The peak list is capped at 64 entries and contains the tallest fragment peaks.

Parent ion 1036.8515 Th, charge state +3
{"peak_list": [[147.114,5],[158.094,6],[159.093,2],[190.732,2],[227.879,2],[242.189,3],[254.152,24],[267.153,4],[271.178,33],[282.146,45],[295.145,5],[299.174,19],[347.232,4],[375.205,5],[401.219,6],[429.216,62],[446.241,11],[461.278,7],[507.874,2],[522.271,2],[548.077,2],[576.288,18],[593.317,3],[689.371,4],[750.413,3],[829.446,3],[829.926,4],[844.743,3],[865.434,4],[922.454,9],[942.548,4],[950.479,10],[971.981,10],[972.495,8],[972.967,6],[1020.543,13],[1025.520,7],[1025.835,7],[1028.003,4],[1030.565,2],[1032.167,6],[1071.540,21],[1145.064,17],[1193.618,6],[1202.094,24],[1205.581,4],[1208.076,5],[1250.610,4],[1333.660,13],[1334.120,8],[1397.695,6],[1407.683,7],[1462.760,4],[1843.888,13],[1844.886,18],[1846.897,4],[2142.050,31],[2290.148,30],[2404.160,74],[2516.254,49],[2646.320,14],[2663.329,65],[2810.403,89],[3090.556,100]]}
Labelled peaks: none made
Putative IDs: not identified

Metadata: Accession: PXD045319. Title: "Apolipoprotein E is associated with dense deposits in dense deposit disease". Biological source: Homo sapiens. Protein digestion was performed with trypsin.